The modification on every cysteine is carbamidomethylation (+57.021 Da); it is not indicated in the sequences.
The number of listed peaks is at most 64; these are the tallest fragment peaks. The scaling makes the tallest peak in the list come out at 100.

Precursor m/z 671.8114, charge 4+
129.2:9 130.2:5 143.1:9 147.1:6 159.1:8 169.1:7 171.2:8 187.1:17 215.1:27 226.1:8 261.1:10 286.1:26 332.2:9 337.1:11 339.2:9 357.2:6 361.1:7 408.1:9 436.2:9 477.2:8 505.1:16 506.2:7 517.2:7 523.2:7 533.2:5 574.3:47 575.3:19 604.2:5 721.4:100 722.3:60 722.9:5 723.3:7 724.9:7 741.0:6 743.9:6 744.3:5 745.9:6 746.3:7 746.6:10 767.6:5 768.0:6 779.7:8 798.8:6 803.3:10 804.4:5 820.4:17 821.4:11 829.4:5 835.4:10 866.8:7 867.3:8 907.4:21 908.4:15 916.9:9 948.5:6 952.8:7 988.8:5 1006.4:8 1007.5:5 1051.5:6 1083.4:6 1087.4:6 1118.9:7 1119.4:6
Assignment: VDAVASM(ox)VYHNYM(ox)RPDGEWVANK
Estimated confidence: firm
Alternatives: n/a
Modifications: oxidation on M7 and oxidation on M13
Calculated monoisotopic mass: 2683.2159 Da
Bond coverage: 9 of 22
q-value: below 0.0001
Organism: Trichodesmium erythraeum
Observed mass: 2683.216 Da
Residues whose order the peaks leave open: V1-D2, V4-V8, H10-R14, P15-D16, G17-V20
Marked peaks: 215.1 -> b2; 286.1 -> b3; 187.1 -> a2; 261.1 -> y2; 803.3 -> y7; 835.4 -> b14++; 129.2 -> y1-H2O; 332.2 -> y3; 159.1 -> Imm-W; 866.8 -> y14++; 948.5 -> y15++; 357.2 -> a4; 147.1 -> y1; 804.4 -> y7 M+1

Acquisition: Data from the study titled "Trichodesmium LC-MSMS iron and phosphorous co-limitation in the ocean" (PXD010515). Sample species: Trichodesmium erythraeum IMS101. Conditions of this sample: strain: IMS101. The protein sample was treated with trypsin for digestion. Instrument = Orbitrap Fusion. MS2 resolution: low (0.5 m/z tolerance).